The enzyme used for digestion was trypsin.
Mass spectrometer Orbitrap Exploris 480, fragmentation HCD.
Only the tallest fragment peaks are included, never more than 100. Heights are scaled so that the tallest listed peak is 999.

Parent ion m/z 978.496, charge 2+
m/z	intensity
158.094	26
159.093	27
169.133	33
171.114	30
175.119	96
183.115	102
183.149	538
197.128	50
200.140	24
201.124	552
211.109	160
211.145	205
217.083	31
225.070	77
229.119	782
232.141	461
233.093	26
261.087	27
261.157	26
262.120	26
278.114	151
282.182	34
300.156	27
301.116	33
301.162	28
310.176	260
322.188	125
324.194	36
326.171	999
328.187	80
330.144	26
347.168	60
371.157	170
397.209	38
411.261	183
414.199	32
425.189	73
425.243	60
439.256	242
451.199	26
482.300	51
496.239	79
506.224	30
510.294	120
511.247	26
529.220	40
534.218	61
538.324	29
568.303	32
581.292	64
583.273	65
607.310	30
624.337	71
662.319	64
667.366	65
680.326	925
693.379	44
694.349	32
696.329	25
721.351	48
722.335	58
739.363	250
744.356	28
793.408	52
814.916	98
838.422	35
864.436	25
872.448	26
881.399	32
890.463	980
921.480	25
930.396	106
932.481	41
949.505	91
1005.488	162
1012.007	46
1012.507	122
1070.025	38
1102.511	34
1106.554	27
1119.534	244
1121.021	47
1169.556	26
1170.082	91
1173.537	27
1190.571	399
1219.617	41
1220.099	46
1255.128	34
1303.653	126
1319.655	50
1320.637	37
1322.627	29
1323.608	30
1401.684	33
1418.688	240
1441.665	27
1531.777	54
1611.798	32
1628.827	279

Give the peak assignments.
y(2) +YK (310.18), y(4) +AD (496.24), y(5) +S (583.27), y(6) +P (680.33), y(7) +L (793.41), y(8) +P (890.46), y(9) +D (1005.49), y(10) +N (1119.53), y(11) +A (1190.57), y(12) +I (1303.65), y(13) +D (1418.69), y(15) +PI (1628.83), y(15)++ (814.92), b(2) +EV (229.12), b(3) +V (328.19), b(4) +P (425.24), b(5) +I (538.32), y(6)-H2O (662.32), y(8)-H2O (872.45), y(10)-NH3 (1102.51), y(11)-NH3 (1173.54), y(15)-NH3 (1611.80), b(2)-H2O (211.11), a(2) (201.12), int VP-CO (169.13), int PI-CO (183.15), int VP (197.13), int PI (211.15), int DIA (300.16), int AND (301.12), int PID (326.17), int PSAD (371.16), int DIAN (414.20), int PIDI (439.26), int PIDIA (510.29), int PSADY (534.22), int PLPSAD (581.29), int PIDIAN (624.34)

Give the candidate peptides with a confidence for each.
{"EVVPIDIANDPLPSADYK": "90%"}

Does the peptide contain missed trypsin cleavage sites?
Missed sites: 0.

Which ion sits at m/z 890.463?
At m/z 890.463 the ion is y(8), which denotes the last 8 residues (PLPSADYK), charge 1+.